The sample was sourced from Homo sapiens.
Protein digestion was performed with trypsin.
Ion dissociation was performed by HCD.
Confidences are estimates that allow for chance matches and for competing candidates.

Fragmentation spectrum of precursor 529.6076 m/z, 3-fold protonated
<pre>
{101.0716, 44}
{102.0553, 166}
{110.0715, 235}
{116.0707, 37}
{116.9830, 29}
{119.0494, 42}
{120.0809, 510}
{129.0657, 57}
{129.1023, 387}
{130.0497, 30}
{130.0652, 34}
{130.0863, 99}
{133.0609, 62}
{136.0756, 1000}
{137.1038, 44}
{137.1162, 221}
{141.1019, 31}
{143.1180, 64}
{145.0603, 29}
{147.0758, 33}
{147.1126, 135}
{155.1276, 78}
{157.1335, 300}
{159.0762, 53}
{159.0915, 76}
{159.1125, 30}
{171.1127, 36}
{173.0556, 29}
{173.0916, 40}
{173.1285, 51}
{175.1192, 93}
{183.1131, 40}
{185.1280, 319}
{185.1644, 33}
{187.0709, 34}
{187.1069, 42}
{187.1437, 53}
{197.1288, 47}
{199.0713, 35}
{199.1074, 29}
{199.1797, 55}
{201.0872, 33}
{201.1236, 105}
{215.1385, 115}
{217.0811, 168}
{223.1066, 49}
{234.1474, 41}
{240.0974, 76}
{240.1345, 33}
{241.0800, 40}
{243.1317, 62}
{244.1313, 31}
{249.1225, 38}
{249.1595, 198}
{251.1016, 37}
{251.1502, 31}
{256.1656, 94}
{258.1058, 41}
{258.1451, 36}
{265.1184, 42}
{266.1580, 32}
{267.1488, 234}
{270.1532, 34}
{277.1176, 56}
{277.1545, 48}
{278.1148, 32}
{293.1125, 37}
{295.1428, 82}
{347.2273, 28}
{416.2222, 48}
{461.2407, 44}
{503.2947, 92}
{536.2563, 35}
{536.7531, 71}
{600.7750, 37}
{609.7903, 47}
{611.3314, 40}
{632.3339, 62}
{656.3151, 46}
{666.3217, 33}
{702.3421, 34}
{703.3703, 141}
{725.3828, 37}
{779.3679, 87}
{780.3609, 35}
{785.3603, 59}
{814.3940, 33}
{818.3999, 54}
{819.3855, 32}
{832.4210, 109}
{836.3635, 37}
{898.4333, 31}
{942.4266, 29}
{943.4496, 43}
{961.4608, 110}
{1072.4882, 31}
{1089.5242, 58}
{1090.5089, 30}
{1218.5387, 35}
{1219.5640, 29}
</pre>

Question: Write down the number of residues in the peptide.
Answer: Residues: 14.

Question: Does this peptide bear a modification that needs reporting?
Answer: Negative.

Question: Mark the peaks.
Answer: 101.0716 = Imm-Q, 102.0553 = Imm-E, 129.1023 = y1-H2O, 130.0863 = y1-NH3, 147.1126 = y1, 157.1335 = a2, 185.1280 = b2, 256.1656 = b3, 258.1451 = y2-H2O, 503.2947 = y4, 536.2563 = y9-H2O(2+), 536.7531 = y9-NH3(2+), 600.7750 = y10-H2O(2+), 609.7903 = y10(2+), 632.3339 = y5, 666.3217 = y11(2+), 703.3703 = y6, 814.3940 = y7-H2O, 832.4210 = y7, 943.4496 = y8-H2O, 961.4608 = y8, 1072.4882 = y9-NH3, 1089.5242 = y9, 1218.5387 = y10

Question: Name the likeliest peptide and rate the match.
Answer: {"LAALEQEEAEAREK": "99%"}

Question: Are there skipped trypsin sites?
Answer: The missed-cleavage count is 1, with no cut after R12.